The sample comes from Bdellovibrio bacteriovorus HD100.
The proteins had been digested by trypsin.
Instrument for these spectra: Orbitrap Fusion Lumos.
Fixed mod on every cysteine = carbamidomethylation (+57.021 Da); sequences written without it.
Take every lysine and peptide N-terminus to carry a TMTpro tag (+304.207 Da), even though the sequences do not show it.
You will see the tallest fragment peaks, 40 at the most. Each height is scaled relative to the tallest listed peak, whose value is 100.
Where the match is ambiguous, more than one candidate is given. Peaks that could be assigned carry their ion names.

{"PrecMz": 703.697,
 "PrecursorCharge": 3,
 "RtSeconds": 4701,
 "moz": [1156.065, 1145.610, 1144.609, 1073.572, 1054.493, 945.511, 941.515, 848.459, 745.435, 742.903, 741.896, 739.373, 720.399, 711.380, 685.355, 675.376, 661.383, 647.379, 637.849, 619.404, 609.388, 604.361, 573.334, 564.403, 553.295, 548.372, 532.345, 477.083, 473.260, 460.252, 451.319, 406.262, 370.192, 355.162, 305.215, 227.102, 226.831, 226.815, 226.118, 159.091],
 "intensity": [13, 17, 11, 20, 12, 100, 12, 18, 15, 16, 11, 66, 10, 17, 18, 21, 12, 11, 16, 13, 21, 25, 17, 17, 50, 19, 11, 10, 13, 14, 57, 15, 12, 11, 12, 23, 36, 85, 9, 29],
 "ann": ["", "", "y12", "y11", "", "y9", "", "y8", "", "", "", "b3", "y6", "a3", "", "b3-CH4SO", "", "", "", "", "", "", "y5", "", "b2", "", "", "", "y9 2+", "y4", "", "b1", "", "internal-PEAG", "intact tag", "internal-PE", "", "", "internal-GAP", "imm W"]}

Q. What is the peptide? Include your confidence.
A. TM[Oxidation]WPEAGAPGAFIAVDR
Reliability: 99%

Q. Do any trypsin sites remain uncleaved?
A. Zero missed sites.

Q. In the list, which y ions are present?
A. y4, y5, y6, y8, y9, y11 and y12.

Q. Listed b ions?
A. b1, b2 and b3.

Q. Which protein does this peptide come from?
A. EF-hand domain-containing protein (Bd2723, Q6MJP7), residues 246 to 262.